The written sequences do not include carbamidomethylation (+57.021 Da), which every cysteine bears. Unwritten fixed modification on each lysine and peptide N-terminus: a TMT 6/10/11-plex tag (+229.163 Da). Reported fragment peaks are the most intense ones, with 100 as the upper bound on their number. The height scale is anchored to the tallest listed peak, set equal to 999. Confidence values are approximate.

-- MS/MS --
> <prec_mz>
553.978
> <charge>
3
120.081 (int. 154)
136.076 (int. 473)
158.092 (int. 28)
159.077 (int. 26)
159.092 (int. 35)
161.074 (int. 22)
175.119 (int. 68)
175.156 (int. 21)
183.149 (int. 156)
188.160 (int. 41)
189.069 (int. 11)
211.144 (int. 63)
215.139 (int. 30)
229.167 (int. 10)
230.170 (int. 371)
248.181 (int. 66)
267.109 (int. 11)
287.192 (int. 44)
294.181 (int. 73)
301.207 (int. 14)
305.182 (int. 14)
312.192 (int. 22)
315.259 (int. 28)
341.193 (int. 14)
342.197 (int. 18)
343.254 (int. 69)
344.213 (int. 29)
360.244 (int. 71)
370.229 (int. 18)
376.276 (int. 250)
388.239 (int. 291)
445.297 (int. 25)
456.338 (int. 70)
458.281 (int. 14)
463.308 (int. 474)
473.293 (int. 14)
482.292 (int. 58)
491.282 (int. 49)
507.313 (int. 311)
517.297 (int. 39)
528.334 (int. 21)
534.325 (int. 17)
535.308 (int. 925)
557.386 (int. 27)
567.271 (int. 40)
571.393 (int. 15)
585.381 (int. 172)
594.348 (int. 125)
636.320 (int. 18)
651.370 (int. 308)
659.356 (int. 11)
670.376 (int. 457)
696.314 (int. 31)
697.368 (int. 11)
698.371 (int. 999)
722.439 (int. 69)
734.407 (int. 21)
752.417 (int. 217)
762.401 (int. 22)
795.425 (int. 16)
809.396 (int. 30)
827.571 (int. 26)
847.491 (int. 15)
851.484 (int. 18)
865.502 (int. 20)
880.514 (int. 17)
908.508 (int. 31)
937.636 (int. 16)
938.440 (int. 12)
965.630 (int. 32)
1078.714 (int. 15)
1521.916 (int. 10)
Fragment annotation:
m/z 376.276: y1
m/z 463.308: y2
m/z 594.348: y3
m/z 651.370: y4
m/z 752.417: y5
m/z 865.502: y6
m/z 287.192: b1
m/z 388.239: b2
m/z 535.308: b3
m/z 698.371: b4
m/z 795.425: b5
m/z 908.508: b6
m/z 445.297: y2-H2O
m/z 734.407: y5-H2O
m/z 847.491: y6-H2O
m/z 370.229: b2-H2O
m/z 517.297: b3-H2O
m/z 360.244: a2
m/z 507.313: a3
m/z 670.376: a4
m/z 880.514: a6
m/z 159.077: int. TG
m/z 161.074: int. GM-CO
m/z 183.149: int. PL-CO
m/z 189.069: int. GM
m/z 211.144: int. PL
m/z 215.139: int. LT
m/z 294.181: int. PLT-H2O
m/z 312.192: int. PLT
m/z 120.081: imm(F)
m/z 136.076: imm(Y)
m/z 230.170: intact tag
Peptide candidates:
1) GTFYPLTGMSK [high]
Modified residues: only the fixed ones
Molecular formula: C71[13C]8H124N14[15N]2O20S
Share of listed intensity explained: 83%
Cleavages seen: 10 of 10

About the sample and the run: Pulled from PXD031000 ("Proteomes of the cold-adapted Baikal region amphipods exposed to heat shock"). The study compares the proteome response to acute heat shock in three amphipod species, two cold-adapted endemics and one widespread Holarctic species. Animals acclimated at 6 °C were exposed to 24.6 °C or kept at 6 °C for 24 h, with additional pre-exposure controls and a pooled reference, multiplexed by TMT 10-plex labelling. Sample details: organism: Eulimnogammarus verrucosus; material: whole body; mixed conditions: heat shock (24.6 °C, 24 h), control 6 °C before and after exposition, pooled reference. Digestion of the proteins employed trypsin. Instrument: Q Exactive. Fragment peaks have been charge-reduced to 1+ wherever their charge could be determined.